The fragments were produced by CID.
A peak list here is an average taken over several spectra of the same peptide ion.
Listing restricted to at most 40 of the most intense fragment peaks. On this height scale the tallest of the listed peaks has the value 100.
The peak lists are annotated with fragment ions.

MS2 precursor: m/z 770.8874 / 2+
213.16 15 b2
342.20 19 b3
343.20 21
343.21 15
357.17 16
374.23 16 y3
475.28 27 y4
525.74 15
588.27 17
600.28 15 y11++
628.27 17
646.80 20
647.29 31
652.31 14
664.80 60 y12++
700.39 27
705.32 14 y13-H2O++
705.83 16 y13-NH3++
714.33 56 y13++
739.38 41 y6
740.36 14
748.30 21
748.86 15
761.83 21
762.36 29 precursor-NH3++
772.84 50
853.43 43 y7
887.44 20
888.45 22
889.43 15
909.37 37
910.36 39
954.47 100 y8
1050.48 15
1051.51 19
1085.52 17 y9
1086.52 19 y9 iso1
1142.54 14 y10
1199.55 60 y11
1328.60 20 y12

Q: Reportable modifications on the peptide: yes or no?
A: No, nothing to report.

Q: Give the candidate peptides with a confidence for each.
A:
1) IVEGGMTNTYTNIK - secure

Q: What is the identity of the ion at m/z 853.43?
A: m/z 853.43 represents y7, namely the last 7 residues (NTYTNIK), charge 1+.

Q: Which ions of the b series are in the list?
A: b2 and b3.

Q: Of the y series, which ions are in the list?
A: y3, y4, y6, y7, y8, y9, y10, y11, y12 and y13.